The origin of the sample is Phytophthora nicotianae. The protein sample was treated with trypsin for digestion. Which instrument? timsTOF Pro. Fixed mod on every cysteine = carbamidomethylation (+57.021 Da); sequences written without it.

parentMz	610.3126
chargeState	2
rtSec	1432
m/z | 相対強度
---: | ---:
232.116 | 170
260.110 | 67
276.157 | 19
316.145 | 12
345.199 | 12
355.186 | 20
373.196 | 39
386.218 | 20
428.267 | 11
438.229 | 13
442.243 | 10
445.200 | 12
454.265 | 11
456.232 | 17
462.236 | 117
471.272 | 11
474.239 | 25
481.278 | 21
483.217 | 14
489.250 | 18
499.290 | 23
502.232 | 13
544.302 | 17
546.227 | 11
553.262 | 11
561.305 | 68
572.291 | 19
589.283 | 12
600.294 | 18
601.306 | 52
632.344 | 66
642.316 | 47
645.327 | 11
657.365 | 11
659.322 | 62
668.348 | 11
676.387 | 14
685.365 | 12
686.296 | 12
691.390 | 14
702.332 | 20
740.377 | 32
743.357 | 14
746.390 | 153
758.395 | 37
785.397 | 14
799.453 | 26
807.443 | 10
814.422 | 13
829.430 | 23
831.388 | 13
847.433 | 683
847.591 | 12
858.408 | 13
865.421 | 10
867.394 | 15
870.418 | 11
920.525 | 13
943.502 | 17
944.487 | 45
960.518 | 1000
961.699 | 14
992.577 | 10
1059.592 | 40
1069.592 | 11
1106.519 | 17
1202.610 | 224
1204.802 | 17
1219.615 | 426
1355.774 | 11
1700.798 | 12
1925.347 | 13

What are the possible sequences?
1) CVITNAVWEK - confident, 99%

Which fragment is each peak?
960.518 (y8), 847.433 (y7), 1219.615 (parent), 232.116 (a2), 746.390 (y6), 462.236 (y3), 561.305 (y4), 260.110 (b2), 632.344 (y5), 659.322 (b6), 601.306 (parent-H2O++), 944.487 (b8), 1059.592 (y9), 373.196 (b3), 758.395 (b7), 740.377 (b7-H2O), 474.239 (b4), 829.430 (y7-H2O), 355.186 (b3-H2O), 276.157 (y2), 943.502 (y8-NH3), 456.232 (b4-H2O), 345.199 (a3)

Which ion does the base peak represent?
The m/z 960.518 peak is y8, meaning the last 8 residues (ITNAVWEK), charge 1+.

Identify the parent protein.
Proteasome subunit beta type-1 (AM587_10009291, W2MD44), residues 222 to 231.

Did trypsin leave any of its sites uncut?
Missed sites: 0.

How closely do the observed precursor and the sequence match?
Calculated m/z: 610.3106; error: +3.2 ppm.